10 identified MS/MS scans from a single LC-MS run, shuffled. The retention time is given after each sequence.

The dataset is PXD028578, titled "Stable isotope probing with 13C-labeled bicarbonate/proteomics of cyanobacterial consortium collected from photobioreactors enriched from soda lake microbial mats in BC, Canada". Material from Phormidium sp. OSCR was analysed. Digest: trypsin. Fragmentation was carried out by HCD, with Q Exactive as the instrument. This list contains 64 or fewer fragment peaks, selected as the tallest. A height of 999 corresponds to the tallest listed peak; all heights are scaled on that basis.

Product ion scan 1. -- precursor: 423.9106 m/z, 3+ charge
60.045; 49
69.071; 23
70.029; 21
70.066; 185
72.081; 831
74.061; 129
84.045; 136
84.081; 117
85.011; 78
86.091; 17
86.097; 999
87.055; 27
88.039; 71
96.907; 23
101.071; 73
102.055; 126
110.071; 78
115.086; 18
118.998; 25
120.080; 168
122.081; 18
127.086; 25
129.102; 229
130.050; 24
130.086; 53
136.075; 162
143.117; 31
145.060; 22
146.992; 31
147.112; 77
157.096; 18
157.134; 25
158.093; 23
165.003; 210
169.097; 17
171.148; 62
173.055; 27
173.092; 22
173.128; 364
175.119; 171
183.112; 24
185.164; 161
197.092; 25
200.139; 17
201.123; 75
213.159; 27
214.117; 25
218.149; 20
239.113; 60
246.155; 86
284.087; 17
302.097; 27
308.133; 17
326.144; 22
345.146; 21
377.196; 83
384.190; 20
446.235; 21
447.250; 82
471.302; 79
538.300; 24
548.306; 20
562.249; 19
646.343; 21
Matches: {"THSIVIATGATAK": "98%"}
Matched peaks:
60.045,imm(S)
72.081,imm(V)
74.061,y1^2
84.081,imm(K-NH3)
86.097,imm(L/I)
110.071,imm(H)
129.102,y1-H2O
130.086,y1-NH3
147.112,y1
173.092,AT internal
185.164,IV-CO internal
200.139,y2-H2O
201.123,y2-NH3
213.159,IV internal
218.149,y2
239.113,b2
308.133,b3-H2O
326.144,b3
447.250,y5
538.300,b5
548.306,y6
Retention time: 62.1 min

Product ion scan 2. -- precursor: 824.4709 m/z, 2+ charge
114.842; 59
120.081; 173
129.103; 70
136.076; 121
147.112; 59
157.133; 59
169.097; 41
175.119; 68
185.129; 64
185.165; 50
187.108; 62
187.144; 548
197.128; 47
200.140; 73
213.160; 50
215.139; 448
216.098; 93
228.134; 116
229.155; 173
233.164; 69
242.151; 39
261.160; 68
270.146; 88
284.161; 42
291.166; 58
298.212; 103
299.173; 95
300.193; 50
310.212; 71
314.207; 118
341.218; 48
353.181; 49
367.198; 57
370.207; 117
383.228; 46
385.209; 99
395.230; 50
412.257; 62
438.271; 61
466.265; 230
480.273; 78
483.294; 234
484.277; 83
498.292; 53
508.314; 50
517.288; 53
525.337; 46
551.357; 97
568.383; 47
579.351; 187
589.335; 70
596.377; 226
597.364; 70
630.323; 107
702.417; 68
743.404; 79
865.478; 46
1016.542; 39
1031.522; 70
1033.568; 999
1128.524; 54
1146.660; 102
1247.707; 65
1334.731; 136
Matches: {"TLVSTLPAYLNALSGK": "99%"}
Matched peaks:
129.103,y1-H2O
136.076,imm(Y)
147.112,y1
157.133,AL-CO internal
169.097,PA internal
185.129,AL internal
185.165,LV-CO internal
187.108,y2-NH3
187.144,a2
197.128,b2-H2O
200.140,LN-CO internal
213.160,LV internal
215.139,b2
228.134,LN internal
291.166,y3
299.173,LNA internal
300.193,LVS internal
314.207,b3
383.228,b4-H2O
412.257,LNAL internal
484.277,b5-H2O
517.288,y10^2
589.335,y6
597.364,b6-H2O
630.323,PAYLNA internal
702.417,y7
865.478,y8
1016.542,y10-NH3
1033.568,y10
1146.660,y11
1247.707,y12
1334.731,y13
Retention time: 186.3 min

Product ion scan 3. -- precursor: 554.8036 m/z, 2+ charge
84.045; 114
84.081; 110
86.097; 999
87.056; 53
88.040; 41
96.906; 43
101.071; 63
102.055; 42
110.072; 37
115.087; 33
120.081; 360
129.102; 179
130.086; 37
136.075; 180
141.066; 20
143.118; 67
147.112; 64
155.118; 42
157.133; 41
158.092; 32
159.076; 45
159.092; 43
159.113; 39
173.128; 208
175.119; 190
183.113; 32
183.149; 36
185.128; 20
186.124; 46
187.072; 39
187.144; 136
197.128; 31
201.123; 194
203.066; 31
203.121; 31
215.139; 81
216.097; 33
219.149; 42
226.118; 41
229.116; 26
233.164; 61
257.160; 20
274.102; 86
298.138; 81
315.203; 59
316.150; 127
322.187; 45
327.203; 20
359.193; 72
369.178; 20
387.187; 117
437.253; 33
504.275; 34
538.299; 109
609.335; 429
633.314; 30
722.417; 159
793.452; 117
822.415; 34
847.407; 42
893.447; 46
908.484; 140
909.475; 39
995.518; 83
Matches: {"LSDAIATYVR": "99%"}
Matched peaks:
86.097,imm(L/I)
88.040,imm(D)
136.075,imm(Y)
157.133,AI-CO internal
158.092,y1-NH3
159.076,DA-CO internal
173.128,a2
175.119,y1
183.113,b2-H2O
185.128,AI internal
187.072,DA internal
201.123,b2
203.066,SD internal
257.160,y2-NH3
274.102,SDA internal
298.138,b3-H2O
316.150,b3
359.193,a4
369.178,b4-H2O
387.187,b4
437.253,y3
538.299,y4
609.335,y5
722.417,y6
793.452,y7
908.484,y8
995.518,y9
Retention time: 110.1 min

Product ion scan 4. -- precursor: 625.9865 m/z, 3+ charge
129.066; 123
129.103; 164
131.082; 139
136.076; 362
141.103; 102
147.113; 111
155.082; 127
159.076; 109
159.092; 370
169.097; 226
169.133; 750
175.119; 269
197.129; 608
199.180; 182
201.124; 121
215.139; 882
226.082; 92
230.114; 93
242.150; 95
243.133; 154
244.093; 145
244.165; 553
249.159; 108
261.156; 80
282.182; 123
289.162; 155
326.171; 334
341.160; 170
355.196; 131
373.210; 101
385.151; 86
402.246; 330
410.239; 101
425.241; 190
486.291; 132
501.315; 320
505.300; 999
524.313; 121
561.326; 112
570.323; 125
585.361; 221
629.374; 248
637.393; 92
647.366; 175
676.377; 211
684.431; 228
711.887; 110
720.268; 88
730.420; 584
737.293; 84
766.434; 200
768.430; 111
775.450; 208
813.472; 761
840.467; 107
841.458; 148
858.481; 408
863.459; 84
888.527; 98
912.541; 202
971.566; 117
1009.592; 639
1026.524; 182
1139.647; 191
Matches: {"SANEGFMPAIQTQVLNR": "99%"}
Matched peaks:
131.082,a2
159.076,b2
175.119,y1
282.182,PAI internal
289.162,y2
402.246,y3
410.239,PAIQ internal
486.291,y8^2
501.315,y4
561.326,y10-H2O^2
629.374,y5
720.268,b7-NH3
730.420,y6
737.293,b7
840.467,y7-H2O
841.458,y7-NH3
858.481,y7
971.566,y8
1139.647,y10
Looks chimeric with: EIPVEVVLEPK, charge 2, m/z 626.36; its peaks: y1 147.113, b2 243.133, y2 244.165, y3 373.210, y5 585.361, y6 684.431, b7 766.434, y7 813.472, y8 912.541, y9 1009.592
Retention time: 152.7 min

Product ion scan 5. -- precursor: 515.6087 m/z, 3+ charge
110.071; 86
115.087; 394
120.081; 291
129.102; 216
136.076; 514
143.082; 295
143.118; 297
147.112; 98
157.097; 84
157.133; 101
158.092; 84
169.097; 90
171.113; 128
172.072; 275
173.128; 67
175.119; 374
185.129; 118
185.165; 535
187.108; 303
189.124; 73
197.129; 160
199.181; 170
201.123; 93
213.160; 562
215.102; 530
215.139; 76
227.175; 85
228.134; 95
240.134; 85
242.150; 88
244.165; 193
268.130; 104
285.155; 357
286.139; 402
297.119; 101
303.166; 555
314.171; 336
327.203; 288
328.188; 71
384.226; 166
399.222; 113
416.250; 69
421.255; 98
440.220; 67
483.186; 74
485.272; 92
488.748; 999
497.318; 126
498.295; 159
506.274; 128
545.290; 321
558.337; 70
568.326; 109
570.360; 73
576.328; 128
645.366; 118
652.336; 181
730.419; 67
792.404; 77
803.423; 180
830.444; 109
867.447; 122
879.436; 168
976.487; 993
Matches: {"AAVDVLPSTDKLC(cam)R": "99%"}
Matched peaks:
115.087,a2
143.082,b2
158.092,y1-NH3
175.119,y1
242.150,b3
286.139,AVD internal
314.171,VDV internal
328.188,DVL internal
399.222,LPST internal
440.220,y7^2
488.748,y8^2
545.290,y9^2
576.328,y4
652.336,y11^2
792.404,y6
879.436,y7
976.487,y8
Retention time: 103.3 min

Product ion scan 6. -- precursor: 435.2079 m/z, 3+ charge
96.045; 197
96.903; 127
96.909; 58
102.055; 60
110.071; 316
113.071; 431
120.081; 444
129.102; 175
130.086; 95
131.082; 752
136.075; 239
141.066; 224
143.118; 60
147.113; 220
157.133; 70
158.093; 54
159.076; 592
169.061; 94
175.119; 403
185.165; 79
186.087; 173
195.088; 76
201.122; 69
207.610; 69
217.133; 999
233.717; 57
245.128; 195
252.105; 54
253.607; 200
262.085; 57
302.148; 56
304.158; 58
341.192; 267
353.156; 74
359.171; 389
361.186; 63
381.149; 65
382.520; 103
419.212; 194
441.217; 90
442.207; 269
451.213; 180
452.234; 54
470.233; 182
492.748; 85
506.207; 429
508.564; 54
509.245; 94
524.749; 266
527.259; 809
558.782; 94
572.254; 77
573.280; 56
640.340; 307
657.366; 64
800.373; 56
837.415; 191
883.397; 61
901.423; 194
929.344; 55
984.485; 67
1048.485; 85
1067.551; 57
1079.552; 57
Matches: {"GTPFGGM(ox)LGEGHK": "99%"}
Matched peaks:
102.055,imm(E)
110.071,imm(H)
120.081,imm(F)
129.102,y1-H2O
130.086,y1-NH3
131.082,a2
141.066,b2-H2O
147.113,y1
159.076,b2
195.088,GH internal
217.133,PF-CO internal
245.128,PF internal
262.085,GGM(ox) internal
302.148,PFG internal
341.192,y3
359.171,PFGG internal
381.149,GEGH internal
382.520,y11^3
419.212,y9-CH4SO^2
442.207,b5-H2O
451.213,y9^2
470.233,y4
492.748,y10-CH4SO^2
506.207,PFGGM(ox) internal
509.245,y5-H2O
524.749,y10^2
527.259,y5
573.280,y11^2
640.340,y6
837.415,y9-CH4SO
883.397,y9-H2O
901.423,y9
984.485,y10-CH4SO
1048.485,y10
Retention time: 70.1 min

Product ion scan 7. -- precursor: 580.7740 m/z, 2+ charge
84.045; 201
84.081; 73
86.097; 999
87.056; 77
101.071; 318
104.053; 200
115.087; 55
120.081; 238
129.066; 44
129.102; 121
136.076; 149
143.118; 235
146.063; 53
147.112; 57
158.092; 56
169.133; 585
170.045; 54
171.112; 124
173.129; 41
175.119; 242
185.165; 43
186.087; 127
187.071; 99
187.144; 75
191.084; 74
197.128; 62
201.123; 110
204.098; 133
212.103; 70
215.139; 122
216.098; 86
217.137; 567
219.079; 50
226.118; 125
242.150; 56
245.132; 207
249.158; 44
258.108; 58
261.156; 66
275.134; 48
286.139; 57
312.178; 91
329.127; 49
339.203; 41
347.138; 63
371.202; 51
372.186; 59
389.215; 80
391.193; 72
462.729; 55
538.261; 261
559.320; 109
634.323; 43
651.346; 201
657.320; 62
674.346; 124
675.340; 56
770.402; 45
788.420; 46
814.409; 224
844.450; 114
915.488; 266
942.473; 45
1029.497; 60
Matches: {"MSQYIFTDR": "99%"}
Matched peaks:
84.045,imm(Q-NH3)
86.097,imm(L/I)
101.071,imm(Q)
104.053,imm(M)
120.081,imm(F)
136.076,imm(Y)
158.092,y1-NH3
175.119,y1
191.084,a2
219.079,b2
329.127,b3-H2O
347.138,b3
391.193,y3
462.729,y7-H2O^2
538.261,y4
634.323,y5-NH3
651.346,y5
814.409,y6
942.473,y7
1029.497,y8
Retention time: 106.8 min

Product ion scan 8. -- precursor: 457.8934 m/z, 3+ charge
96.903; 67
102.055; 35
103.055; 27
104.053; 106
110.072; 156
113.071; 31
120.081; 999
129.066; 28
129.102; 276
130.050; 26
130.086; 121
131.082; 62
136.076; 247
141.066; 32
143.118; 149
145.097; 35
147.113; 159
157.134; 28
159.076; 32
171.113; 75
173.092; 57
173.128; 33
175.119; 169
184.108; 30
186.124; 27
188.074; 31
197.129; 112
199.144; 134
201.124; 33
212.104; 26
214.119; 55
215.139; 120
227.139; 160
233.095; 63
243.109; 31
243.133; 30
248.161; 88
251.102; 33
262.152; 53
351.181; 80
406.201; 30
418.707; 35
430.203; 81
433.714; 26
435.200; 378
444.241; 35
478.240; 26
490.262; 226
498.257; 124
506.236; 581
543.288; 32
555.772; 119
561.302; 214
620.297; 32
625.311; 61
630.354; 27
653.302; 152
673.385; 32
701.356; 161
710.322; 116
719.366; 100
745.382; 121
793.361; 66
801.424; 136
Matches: {"RYDAFGTAGNATK": "99%"}
Matched peaks:
120.081,imm(F)
129.066,AG internal
129.102,y1-H2O
130.086,y1-NH3
131.082,GT-CO internal
136.076,imm(Y)
141.066,GT-H2O internal
145.097,TA-CO internal
147.113,y1
159.076,GT internal
173.092,TA internal
243.109,AGN internal
248.161,y2
351.181,y8-H2O^2
433.714,y9^2
435.200,b3
478.240,a4
490.262,y5
506.236,b4
543.288,y6-H2O
561.302,y6
625.311,a5
653.302,b5
701.356,y8-H2O
710.322,b6
719.366,y8
793.361,b7-H2O
Retention time: 60.0 min

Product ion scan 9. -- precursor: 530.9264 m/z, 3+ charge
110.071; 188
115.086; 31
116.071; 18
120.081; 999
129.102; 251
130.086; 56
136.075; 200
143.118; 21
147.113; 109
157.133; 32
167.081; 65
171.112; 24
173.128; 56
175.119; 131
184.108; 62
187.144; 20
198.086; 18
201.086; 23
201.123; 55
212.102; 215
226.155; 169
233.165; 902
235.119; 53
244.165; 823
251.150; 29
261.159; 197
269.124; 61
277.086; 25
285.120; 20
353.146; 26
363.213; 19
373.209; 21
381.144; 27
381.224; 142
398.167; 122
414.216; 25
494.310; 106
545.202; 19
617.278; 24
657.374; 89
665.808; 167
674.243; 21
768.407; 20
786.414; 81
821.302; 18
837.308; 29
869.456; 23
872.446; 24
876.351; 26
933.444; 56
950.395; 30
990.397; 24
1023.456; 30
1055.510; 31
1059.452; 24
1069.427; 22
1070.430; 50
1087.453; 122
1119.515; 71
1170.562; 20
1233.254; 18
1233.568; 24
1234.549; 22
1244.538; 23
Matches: {"IFPNGEM(ox)EYLHPK": "99%"}
Matched peaks:
110.071,imm(H)
120.081,imm(F)
129.102,y1-H2O
130.086,y1-NH3
136.075,imm(Y)
147.113,y1
184.108,PN-CO internal
212.102,PN internal
226.155,y2-H2O
233.165,a2
235.119,HP internal
244.165,y2
251.150,LH internal
261.159,b2
269.124,PNG internal
277.086,EM(ox) internal
363.213,y3-H2O
381.224,y3
398.167,PNGE internal
414.216,YLH internal
494.310,y4
545.202,PNGEM(ox) internal
617.278,y10^2
657.374,y5
665.808,y11^2
674.243,PNGEM(ox)E internal
768.407,y6-H2O
786.414,y6
869.456,y7-CH4SO
933.444,y7
1055.510,y9-CH4SO
1119.515,y9
Retention time: 103.3 min

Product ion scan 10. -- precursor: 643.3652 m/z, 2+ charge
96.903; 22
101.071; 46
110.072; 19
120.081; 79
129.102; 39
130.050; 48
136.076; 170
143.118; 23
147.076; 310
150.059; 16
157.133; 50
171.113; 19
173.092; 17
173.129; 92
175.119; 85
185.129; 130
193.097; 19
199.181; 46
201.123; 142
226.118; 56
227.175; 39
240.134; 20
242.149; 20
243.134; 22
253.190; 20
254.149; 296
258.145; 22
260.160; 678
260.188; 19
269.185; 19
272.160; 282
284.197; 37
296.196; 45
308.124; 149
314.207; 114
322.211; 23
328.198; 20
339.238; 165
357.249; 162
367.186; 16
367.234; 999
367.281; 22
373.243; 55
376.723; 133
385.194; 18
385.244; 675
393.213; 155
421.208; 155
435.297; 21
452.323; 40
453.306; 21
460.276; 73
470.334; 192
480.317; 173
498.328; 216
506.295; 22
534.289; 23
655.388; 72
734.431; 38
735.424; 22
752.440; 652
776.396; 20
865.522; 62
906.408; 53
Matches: {"ISGYLPPGGIGVR": "99%"}
Matched peaks:
136.076,imm(Y)
173.129,a2
175.119,y1
201.123,b2
240.134,b3-H2O
258.145,b3
308.124,SGY internal
328.198,y7^2
376.723,y8^2
393.213,a4
421.208,b4
506.295,a5
534.289,b5
655.388,y7
752.440,y8
865.522,y9
Retention time: 127.4 min